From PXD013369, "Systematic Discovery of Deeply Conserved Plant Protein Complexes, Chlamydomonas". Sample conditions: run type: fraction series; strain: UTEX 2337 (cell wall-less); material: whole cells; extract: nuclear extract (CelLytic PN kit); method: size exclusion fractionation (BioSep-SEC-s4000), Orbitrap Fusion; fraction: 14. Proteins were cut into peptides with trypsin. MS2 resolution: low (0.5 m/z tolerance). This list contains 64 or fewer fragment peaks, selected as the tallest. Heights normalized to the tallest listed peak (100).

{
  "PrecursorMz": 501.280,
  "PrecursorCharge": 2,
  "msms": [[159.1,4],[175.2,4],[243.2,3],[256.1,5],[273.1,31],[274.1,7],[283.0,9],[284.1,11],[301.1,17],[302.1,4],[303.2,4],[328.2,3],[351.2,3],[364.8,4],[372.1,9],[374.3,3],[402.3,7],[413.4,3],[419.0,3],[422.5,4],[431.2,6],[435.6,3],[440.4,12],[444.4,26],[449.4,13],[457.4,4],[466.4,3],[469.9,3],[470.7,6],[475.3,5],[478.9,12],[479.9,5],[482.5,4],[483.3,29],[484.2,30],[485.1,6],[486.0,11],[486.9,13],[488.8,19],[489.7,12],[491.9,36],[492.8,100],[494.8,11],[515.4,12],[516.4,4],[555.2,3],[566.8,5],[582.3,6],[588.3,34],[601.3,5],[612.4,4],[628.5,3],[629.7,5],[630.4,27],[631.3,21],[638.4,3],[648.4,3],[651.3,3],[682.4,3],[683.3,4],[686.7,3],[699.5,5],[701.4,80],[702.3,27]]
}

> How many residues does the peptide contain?
8 residues.

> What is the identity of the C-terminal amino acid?
R = arginine.

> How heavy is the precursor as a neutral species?
Neutral mass: 1000.545 Da; formula: (m/z − 1.00728) × 2.

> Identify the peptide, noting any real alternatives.
NWADLVKR
Estimated confidence: 99%

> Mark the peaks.
y1+ 175.2; y3+ 402.3; y4+ 515.4; y5+ 630.4; y6+ 701.4; y7++ 444.4; b2+ 301.1; b3+ 372.1; y5-H2O+ 612.4; y6-H2O+ 683.3; b2-H2O+ 283.0; b2-NH3+ 284.1; b5-H2O+ 582.3; a2+ 273.1; precursor-H2O++ 491.9; immonium W 159.1; y4+ isotope 516.4; y6+ isotope 702.3

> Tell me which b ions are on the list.
b2 and b3.

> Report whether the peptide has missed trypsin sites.
Number missed: 1, directly after K7.

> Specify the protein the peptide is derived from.
Dihydrolipoamide acetyltransferase component of pyruvate dehydrogenase complex (CHLRE_03g158900v5, A0A2K3DW88), residues 388 to 395.